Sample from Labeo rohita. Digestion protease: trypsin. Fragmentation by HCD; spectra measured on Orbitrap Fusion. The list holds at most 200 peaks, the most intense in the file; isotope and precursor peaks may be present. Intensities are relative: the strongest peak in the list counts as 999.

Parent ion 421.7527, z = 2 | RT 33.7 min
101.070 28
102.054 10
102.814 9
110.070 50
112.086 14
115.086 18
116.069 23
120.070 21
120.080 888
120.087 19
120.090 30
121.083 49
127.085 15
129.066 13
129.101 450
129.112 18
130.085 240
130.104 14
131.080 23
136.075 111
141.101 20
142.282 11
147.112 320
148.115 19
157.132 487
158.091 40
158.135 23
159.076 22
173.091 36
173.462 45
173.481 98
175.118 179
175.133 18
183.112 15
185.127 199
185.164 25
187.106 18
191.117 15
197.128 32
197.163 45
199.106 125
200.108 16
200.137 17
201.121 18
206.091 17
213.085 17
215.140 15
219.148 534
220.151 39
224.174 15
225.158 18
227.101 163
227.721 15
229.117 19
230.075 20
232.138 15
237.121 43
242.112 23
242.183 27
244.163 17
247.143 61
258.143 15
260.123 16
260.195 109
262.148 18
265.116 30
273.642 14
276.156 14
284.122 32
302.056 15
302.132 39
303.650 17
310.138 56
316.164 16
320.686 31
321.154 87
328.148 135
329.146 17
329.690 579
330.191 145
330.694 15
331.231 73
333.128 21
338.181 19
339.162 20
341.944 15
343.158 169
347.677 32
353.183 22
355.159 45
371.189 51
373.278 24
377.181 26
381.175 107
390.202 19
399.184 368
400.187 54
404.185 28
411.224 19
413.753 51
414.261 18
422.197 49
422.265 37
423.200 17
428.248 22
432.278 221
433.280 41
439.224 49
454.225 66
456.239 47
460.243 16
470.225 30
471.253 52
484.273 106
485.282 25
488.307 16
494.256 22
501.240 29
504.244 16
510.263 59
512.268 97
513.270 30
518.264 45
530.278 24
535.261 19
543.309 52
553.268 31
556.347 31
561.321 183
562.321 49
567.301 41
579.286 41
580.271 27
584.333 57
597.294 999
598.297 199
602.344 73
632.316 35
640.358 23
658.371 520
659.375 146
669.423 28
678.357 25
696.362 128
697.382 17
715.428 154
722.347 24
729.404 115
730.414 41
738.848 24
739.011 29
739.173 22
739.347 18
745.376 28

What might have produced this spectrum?
IAPETAIK, 99%

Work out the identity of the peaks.
102.054 -> imm. E | 129.101 -> y1-H2O | 130.085 -> y1-NH3 | 130.104 -> y1-H2O 13C | 147.112 -> y1 | 148.115 -> y1 13C | 157.132 -> a2 | 158.135 -> a2 13C | 185.127 -> b2 | 242.183 -> y2-H2O | 260.195 -> y2 | 284.122 -> ETA-H2O internal | 302.132 -> ETA internal | 310.138 -> PET-H2O internal | 320.686 -> y6-H2O 2+ | 328.148 -> PET internal | 329.690 -> y6 2+ | 330.191 -> y6 2+ 13C | 330.694 -> y6 2+ 13C2 | 331.231 -> y3 | 399.184 -> APET internal | 400.187 -> APET internal 13C | 411.224 -> b4 | 432.278 -> y4 | 433.280 -> y4 13C | 484.273 -> a5 | 494.256 -> b5-H2O | 512.268 -> b5 | 513.270 -> b5 13C | 543.309 -> y5-H2O | 561.321 -> y5 | 562.321 -> y5 13C | 640.358 -> y6-H2O | 658.371 -> y6 | 659.375 -> y6 13C | 729.404 -> y7 | 730.414 -> y7 13C

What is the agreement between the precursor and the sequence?
The deviation from the calculated m/z of 421.7527 is -0.1 ppm.

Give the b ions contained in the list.
b2, b4 and b5.

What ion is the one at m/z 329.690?
The m/z 329.690 peak is y6 2+, meaning the last 6 residues (PETAIK), charge 2+.